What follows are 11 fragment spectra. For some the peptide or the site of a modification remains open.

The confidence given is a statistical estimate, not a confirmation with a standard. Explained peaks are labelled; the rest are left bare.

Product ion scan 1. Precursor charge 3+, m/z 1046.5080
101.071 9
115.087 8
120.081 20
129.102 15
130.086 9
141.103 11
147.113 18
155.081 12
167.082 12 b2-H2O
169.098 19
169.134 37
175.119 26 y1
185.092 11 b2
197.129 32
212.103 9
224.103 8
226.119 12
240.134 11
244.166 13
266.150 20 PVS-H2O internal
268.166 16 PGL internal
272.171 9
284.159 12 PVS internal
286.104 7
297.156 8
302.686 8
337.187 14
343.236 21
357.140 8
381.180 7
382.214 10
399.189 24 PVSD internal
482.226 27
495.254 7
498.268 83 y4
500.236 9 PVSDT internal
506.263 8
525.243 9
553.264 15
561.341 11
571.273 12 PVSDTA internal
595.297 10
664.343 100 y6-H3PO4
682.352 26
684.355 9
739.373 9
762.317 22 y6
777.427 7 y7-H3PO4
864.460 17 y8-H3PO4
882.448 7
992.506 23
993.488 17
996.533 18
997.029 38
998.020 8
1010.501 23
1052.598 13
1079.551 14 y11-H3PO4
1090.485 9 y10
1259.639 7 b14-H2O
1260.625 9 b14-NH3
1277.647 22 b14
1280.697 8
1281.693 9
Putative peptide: SPSPGTLANANPGLPVSDTALSGASLPS(ph)PPER, probability 90%
PTMs: phosphorylation on S28; Error: -1.8 ppm; Protein: Protein SDS23 (NCU02358, Q7S4W8); Organism: Neurospora crassa; Order not fixed by the main ion series: S1-P2, S3-L14, P15-S22, G23-L26, P27-S28, P29-E31

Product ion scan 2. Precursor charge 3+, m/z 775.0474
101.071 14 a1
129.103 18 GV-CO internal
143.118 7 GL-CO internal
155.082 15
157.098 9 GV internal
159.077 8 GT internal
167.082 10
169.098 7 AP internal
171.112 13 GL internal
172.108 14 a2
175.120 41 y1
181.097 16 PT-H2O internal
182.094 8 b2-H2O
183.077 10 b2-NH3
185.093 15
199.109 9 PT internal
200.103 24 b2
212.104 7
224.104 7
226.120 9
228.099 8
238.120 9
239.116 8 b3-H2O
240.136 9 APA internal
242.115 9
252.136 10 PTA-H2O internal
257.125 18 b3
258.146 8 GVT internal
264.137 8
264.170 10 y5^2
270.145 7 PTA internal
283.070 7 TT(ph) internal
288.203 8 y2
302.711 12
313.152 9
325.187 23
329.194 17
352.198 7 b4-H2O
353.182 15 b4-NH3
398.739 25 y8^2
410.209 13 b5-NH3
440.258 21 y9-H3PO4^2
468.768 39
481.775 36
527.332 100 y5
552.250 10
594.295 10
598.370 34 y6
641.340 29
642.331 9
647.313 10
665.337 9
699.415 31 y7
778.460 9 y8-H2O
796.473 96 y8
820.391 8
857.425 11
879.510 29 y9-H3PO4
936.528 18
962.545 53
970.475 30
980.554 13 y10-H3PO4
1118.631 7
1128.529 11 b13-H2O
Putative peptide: QAGLGTTASNTSGVTT(ph)PTAPAAIR, probability 90%
PTMs: phosphorylation on T16; Error: -0.6 ppm; Protein: Serine/threonine protein kinase (stk-46, V5IPB8); Organism: Neurospora crassa; Order not fixed by the main ion series: Q1-A2, L4-T16, P20-A22

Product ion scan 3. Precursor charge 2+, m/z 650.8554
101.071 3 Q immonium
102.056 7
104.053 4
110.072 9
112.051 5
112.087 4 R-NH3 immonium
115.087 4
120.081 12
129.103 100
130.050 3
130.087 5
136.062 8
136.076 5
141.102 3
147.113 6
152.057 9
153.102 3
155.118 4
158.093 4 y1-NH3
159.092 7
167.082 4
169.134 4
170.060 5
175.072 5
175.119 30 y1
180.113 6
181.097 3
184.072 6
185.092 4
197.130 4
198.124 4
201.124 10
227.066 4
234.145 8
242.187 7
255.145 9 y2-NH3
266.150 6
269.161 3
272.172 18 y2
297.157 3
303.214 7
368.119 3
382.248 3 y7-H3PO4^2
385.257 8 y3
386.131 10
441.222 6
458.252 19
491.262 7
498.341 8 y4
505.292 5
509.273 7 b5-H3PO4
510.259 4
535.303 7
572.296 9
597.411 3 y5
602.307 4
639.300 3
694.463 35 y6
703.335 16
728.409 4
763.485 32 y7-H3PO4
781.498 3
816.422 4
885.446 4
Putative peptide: (pyro)-QSIKS(ph)PVLLPR, probability 98%
PTMs: cyclisation to pyroglutamate on the N-terminus and phosphorylation on S5; Error: +0.8 ppm; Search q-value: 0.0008; Protein: Uncharacterized protein (NCU01910, Q7SH96); Organism: Neurospora crassa; Order not fixed by the main ion series: Q1-S5

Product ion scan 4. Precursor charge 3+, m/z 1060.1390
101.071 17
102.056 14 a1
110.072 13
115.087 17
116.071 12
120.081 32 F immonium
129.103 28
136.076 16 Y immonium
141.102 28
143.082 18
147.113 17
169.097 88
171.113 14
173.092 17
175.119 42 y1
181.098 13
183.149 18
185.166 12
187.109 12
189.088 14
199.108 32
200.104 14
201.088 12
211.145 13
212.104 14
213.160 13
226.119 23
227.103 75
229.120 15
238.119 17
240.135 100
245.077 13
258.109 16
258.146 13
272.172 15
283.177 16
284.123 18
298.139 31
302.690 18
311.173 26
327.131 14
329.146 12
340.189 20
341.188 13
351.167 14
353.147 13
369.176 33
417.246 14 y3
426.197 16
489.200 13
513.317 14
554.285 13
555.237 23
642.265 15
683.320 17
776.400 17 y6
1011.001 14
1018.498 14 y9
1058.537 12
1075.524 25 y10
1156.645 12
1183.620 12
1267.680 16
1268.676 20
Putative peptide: EYTRPS(ph)TANSDAASVSGSEIGGANPFDLER, probability 15%; or EYT(ph)RPSTANSDAASVSGSEIGGANPFDLER, probability 10%; or EYTRPST(ph)ANSDAASVSGSEIGGANPFDLER, probability 10%; or EYTRPSTANS(ph)DAASVSGSEIGGANPFDLER, probability 10%

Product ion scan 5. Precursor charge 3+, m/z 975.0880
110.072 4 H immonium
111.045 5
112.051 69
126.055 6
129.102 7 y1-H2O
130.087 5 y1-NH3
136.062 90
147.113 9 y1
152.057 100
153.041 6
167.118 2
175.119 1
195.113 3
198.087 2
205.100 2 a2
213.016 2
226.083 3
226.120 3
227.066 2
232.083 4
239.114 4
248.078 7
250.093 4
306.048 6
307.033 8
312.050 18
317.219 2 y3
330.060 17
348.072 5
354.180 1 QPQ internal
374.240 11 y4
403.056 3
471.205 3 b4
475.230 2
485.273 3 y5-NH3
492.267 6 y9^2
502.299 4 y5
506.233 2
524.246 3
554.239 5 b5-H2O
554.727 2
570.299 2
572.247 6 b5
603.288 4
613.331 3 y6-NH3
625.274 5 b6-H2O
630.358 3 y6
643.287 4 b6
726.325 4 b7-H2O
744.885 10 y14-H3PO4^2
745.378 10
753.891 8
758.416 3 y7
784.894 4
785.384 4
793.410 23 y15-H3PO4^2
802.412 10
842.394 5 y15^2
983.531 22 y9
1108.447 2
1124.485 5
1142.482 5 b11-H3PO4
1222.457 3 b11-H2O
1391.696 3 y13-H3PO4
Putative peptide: TMTHTATS(ph)NTNPPPS(ph)NQPQQQQGGIK, probability 45%; or TMTHTAT(ph)SNTNPPPS(ph)NQPQQQQGGIK, probability 35%; or TMTHTATSNT(ph)NPPPS(ph)NQPQQQQGGIK, probability 15%
Protein: non-specific serine/threonine protein kinase (ck-1b, V5IKR9); Organism: Neurospora crassa

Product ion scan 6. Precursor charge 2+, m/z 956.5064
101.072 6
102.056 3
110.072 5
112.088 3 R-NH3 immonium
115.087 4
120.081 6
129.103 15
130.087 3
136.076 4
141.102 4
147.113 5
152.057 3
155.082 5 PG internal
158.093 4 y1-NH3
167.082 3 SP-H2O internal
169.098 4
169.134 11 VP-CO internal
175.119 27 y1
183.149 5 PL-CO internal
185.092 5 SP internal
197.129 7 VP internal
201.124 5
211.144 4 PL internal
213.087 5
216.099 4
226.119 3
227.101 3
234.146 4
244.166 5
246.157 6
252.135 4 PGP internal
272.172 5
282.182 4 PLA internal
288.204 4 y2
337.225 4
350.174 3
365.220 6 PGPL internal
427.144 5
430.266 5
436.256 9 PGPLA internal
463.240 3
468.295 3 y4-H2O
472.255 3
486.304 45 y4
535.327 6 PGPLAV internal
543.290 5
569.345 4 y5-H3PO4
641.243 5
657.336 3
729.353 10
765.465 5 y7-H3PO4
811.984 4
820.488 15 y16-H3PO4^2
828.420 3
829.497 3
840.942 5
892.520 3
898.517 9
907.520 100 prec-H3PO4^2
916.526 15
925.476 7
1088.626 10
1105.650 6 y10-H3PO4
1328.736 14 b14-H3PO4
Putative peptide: SSPGPLAVPSRPVT(ph)PTLR, probability 85%
PTMs: phosphorylation on T14; Error: +0.2 ppm; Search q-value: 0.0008; Protein: alpha-1,3-glucan synthase (NCU08132, Q7S4J9); Organism: Neurospora crassa; Order not fixed by the main ion series: S1-T14, P15-T16

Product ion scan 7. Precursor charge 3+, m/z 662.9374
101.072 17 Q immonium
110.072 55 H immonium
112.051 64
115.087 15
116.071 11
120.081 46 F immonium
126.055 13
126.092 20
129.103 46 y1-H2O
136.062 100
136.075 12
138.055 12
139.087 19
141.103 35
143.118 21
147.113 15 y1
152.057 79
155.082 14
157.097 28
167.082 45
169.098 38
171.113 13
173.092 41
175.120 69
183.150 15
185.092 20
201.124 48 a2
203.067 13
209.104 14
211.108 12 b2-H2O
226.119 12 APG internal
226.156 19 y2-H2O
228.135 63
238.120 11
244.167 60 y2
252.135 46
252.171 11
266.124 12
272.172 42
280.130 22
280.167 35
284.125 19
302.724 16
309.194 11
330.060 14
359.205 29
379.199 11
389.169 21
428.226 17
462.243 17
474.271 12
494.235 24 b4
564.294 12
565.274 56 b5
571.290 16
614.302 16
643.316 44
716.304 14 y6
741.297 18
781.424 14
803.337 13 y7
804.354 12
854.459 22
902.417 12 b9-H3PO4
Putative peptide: DIQHAPGS(ph)NPSSGFST(ph)PK, probability 30%; or DIQHAPGSNPS(ph)SGFST(ph)PK, probability 20%; or DIQHAPGS(ph)NPSSGFS(ph)TPK, probability 15%; or DIQHAPGSNPS(ph)SGFS(ph)TPK, probability 10%
Protein: Aha1 domain-containing protein (NCU04087, Q7RWM2); Organism: Neurospora crassa

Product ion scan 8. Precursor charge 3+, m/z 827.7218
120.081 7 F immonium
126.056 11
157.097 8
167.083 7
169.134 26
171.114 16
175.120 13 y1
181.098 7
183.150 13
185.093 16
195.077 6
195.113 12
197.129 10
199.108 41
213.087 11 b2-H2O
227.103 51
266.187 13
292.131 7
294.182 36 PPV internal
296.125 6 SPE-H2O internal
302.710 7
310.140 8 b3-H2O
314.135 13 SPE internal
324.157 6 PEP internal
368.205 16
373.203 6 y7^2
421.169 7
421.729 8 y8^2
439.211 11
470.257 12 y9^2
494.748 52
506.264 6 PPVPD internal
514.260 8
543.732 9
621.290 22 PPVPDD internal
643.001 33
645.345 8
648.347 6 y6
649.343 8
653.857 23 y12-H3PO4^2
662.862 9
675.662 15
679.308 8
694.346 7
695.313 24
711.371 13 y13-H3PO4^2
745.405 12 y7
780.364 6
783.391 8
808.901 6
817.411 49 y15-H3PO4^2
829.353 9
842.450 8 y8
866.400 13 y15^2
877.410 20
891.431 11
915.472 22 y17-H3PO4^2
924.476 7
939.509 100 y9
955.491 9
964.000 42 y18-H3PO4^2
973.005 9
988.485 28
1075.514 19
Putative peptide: (ac)-TSPEPPVPDDQRT(ph)PPPPTFAGR, probability 90%
PTMs: acetylation on the N-terminus and phosphorylation on T13; Error: +2.5 ppm; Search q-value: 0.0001; Protein: G/U mismatch-specific DNA glycosylase (NCU02098, Q7SDB2); Organism: Neurospora crassa; Order not fixed by the main ion series: T1-V7, P8-T13, P17-G21

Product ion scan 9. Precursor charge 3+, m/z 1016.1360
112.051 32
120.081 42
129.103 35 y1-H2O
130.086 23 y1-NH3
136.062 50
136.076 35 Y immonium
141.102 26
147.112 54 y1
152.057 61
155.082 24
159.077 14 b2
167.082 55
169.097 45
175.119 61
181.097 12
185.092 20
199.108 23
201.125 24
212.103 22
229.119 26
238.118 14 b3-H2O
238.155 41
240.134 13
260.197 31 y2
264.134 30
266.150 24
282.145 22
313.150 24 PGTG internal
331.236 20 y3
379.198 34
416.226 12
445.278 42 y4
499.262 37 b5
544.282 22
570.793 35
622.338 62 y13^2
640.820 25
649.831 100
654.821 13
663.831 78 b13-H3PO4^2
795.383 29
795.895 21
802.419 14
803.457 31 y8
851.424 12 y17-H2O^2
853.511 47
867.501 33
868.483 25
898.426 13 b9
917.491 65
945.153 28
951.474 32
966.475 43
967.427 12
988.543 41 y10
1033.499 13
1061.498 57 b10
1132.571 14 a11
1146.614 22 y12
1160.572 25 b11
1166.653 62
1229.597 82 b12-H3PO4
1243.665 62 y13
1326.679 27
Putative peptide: ASPSRPNSTYVS(ph)PPTT(ph)PGTGQSSAINALK, probability 80%; or ASPSRPNSTYVS(ph)PPT(ph)TPGTGQSSAINALK, probability 20%
Protein: Life-span regulatory factor domain-containing protein (NCU06203, Q7SBC0); Organism: Neurospora crassa

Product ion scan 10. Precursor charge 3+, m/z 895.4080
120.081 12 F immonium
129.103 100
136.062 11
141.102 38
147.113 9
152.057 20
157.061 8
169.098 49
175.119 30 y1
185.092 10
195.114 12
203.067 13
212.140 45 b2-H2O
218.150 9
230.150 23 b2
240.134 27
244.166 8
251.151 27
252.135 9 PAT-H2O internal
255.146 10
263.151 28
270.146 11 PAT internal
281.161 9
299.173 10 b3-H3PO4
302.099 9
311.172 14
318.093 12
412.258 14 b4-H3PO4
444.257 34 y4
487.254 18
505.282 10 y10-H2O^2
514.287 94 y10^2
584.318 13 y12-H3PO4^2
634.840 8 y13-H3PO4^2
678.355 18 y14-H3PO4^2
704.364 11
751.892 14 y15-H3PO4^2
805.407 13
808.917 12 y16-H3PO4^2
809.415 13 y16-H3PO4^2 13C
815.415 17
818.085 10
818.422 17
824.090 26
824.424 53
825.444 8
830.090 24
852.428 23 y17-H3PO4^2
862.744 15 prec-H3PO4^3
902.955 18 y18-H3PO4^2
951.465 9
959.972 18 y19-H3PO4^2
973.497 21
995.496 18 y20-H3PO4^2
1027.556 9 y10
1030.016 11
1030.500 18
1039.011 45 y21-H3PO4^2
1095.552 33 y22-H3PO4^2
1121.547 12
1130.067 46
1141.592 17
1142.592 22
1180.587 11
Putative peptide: KTS(ph)ISANTSNFSTAS(ph)PATASRPATR, probability 85%; or KT(ph)SISANTSNFSTAS(ph)PATASRPATR, probability 5%
PTMs: phosphorylation on S3 and phosphorylation on S15; Error: +0.7 ppm; Protein: GYF domain-containing protein (NCU09657, Q7S266); Organism: Neurospora crassa; Order not fixed by the main ion series: K1-T2, S3-S15, P16-R21, P22-T24

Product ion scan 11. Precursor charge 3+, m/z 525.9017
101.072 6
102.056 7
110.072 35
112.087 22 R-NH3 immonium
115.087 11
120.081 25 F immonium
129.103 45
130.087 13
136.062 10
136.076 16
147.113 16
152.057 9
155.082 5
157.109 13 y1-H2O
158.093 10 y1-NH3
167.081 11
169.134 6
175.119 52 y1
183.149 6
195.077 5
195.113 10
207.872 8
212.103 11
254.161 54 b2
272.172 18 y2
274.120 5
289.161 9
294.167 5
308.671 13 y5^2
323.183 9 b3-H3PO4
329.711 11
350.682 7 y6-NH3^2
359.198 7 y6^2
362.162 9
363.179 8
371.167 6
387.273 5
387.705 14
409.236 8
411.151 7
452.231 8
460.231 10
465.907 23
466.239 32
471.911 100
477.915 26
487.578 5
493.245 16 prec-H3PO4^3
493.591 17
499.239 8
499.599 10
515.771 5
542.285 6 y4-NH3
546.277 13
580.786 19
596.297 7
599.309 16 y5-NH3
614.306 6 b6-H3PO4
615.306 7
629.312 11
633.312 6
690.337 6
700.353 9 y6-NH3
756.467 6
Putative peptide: RPS(ph)FGSM(ox)TGMRPR, probability 70%; or RPSFGS(ph)M(ox)TGMRPR, probability 30%
Protein: Stress response protein nst1 (nst1, Q7S8V3); Organism: Neurospora crassa

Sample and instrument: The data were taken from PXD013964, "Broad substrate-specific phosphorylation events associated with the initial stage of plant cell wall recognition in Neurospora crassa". Sample origin: Neurospora crassa. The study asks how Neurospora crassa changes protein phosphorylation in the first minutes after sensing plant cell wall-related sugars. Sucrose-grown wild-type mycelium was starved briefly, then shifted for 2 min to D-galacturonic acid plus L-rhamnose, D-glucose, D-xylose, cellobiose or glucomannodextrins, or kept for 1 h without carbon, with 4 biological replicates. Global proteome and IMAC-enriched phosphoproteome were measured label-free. The proteins had been digested by trypsin. The instrument in this experiment was Q Exactive.